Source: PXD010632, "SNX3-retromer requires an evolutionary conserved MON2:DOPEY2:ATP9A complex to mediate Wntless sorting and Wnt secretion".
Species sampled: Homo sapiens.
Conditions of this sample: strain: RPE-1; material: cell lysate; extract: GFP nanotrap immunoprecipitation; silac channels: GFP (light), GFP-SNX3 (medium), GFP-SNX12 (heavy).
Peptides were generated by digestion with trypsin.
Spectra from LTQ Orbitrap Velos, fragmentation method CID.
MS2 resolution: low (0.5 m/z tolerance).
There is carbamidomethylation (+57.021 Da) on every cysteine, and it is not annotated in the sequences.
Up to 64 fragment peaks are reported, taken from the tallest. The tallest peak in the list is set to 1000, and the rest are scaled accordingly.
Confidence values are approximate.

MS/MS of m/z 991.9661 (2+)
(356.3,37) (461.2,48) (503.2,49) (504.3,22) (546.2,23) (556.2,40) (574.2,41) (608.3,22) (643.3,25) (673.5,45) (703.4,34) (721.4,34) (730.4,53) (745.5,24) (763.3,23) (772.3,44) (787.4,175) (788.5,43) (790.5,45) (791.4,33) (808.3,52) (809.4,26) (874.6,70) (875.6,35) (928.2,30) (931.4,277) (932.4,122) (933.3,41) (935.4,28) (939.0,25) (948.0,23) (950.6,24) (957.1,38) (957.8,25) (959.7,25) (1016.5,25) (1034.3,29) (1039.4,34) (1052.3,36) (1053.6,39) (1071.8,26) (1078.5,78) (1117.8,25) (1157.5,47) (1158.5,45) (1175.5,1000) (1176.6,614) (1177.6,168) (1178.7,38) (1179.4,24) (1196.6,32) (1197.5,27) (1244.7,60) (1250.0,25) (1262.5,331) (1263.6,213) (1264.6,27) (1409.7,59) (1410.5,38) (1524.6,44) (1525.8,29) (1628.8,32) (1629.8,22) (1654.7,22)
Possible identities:
1) LTDEDFSPFGSGGGLFSGGK[+8.0142] (confidence 99%)
Modifications: a heavy SILAC label on K20; Formula: C82[13C]6H127N19[15N]2O31; Matched intensity: 77%; Bonds covered: 12 of 19; Stretches of unproven order: L1-E4, G14-L15, S17-K20
Peak identities:
(356.3,37) [y4] (461.2,48) [unassigned] (503.2,49) [y5] (504.3,22) [y5 iso1] (546.2,23) [a5] (556.2,40) [b5-H2O] (574.2,41) [b5] (608.3,22) [unassigned] (643.3,25) [unassigned] (673.5,45) [y7] (703.4,34) [b6-H2O] (721.4,34) [b6] (730.4,53) [y8] (745.5,24) [unassigned] (763.3,23) [unassigned] (772.3,44) [unassigned] (787.4,175) [y9] (788.5,43) [y9 iso1] (790.5,45) [unassigned] (791.4,33) [unassigned] (808.3,52) [b7] (809.4,26) [b7 iso1] (874.6,70) [y10] (875.6,35) [y10 iso1] (928.2,30) [unassigned] (931.4,277) [y11] (932.4,122) [y11 iso1] (933.3,41) [unassigned] (935.4,28) [unassigned] (939.0,25) [unassigned] (948.0,23) [unassigned] (950.6,24) [unassigned] (957.1,38) [unassigned] (957.8,25) [unassigned] (959.7,25) [unassigned] (1016.5,25) [unassigned] (1034.3,29) [b9-H2O] (1039.4,34) [unassigned] (1052.3,36) [b9] (1053.6,39) [unassigned] (1071.8,26) [unassigned] (1078.5,78) [y12] (1117.8,25) [unassigned] (1157.5,47) [y13-H2O] (1158.5,45) [unassigned] (1175.5,1000) [y13] (1176.6,614) [y13 iso1] (1177.6,168) [unassigned] (1178.7,38) [unassigned] (1179.4,24) [unassigned] (1196.6,32) [b11] (1197.5,27) [b11 iso1] (1244.7,60) [y14-H2O] (1250.0,25) [unassigned] (1262.5,331) [y14] (1263.6,213) [y14 iso1] (1264.6,27) [unassigned] (1409.7,59) [y15] (1410.5,38) [unassigned] (1524.6,44) [y16] (1525.8,29) [y16 iso1] (1628.8,32) [unassigned] (1629.8,22) [unassigned] (1654.7,22) [unassigned]